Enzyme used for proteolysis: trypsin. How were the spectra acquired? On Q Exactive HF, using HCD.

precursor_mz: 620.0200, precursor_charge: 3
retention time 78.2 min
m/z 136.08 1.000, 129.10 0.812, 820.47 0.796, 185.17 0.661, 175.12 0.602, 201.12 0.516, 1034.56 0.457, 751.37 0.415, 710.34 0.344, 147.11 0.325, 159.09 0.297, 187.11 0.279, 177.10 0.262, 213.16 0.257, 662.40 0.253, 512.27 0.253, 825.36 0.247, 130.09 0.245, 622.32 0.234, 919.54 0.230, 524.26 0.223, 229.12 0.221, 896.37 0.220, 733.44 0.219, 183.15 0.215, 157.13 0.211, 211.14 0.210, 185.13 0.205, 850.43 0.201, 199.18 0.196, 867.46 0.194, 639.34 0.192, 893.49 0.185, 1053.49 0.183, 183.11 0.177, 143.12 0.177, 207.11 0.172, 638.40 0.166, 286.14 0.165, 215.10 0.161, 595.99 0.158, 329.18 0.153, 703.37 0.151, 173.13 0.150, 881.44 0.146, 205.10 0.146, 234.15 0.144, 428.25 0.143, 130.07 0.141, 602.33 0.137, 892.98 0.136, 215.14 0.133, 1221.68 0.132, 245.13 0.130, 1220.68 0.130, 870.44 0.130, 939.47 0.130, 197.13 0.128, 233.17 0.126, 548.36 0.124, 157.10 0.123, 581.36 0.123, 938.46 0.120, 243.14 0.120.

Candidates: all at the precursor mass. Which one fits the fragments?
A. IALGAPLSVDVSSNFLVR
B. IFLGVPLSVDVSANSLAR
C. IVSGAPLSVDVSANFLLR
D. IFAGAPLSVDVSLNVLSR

The answer is C. The number of matched b and y ions is 2 for A, 1 for B, 11 for C and 1 for D.

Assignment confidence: 0.99
Identified fragments:
y1	175.12
a2	185.17
b2	213.16
b5	428.25
internal PLSVD	512.27
y4	548.36
y11-NH3++	602.33
b7	638.40
y5	662.40
y6	733.44
y7	820.47
y8	919.54
y9	1034.56
y11	1220.68
y11 M+1	1221.68